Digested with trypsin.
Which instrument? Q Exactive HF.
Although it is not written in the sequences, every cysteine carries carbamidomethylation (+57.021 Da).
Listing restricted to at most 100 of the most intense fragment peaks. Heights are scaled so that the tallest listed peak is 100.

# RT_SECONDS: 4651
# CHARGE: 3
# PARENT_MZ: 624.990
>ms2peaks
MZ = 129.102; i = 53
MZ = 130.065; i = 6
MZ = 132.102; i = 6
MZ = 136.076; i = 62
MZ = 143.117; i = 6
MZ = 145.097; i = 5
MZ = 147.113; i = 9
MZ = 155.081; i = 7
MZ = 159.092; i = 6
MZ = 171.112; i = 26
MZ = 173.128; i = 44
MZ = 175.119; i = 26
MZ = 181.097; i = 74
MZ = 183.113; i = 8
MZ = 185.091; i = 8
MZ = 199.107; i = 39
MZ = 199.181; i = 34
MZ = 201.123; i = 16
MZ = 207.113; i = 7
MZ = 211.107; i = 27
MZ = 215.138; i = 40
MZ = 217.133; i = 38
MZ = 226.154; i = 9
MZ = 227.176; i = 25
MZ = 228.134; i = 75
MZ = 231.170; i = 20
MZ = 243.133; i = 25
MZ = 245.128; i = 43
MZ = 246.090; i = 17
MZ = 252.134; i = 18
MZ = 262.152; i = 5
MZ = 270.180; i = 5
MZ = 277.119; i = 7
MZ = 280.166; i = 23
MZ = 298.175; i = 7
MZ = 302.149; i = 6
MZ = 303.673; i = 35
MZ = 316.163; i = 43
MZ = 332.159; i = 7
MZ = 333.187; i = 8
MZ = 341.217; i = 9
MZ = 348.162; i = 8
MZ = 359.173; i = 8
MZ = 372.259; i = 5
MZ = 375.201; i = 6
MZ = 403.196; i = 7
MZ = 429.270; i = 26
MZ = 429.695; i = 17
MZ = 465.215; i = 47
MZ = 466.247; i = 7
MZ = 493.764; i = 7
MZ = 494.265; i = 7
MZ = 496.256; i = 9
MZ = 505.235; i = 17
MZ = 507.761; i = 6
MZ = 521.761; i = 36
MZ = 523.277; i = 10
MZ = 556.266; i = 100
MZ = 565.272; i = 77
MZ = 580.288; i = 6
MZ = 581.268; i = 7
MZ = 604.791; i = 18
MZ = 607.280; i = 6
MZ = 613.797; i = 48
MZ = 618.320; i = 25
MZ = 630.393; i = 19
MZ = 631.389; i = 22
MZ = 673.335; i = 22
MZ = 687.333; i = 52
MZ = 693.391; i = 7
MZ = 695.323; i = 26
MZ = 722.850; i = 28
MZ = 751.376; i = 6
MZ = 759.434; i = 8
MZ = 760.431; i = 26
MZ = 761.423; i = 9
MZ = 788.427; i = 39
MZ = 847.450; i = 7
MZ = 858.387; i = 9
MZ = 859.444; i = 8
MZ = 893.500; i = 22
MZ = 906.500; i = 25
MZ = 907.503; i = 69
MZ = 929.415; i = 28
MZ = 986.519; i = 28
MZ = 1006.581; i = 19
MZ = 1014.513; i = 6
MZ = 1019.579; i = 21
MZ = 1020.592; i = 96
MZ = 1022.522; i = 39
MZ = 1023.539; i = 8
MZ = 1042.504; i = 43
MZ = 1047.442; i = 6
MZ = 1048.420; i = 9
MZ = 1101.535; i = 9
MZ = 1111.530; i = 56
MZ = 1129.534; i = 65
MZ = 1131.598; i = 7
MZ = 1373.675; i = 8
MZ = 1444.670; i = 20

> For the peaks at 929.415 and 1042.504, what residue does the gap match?
The gap is 113.089, which matches leucine or isoleucine (L/I), residue mass 113.084.

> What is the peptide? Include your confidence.
TANRHDYALSPFAPTVL
Posterior probability: 0.99

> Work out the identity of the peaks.
132.10: y1 +L, 231.17: y2 +V, 429.27: y4 +PT, 580.29: b5, 695.32: b6 +D, 348.16: b6++, 858.39: b7 +Y, 429.70: b7++, 929.42: b8 +A, 465.22: b8++, 1042.50: b9 +L, 521.76: b9++, 1129.53: b10 +S, 565.27: b10++, 613.80: b11++ +P, 687.33: b12++ +F, 722.85: b13++ +A, 155.08: b2-H2O, 1111.53: b10-H2O, 556.27: b10-H2O++, 604.79: b11-H2O++, 145.10: a2, 1014.51: a9, 1101.54: a10, 280.17: LSP-H2O internal, 298.18: LSP internal, 316.16: PFA internal, 332.16: SPF internal, 403.20: SPFA internal, 136.08: Imm-Y

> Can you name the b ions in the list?
b5, b6, b7, b8, b9, b10, b11, b12 and b13.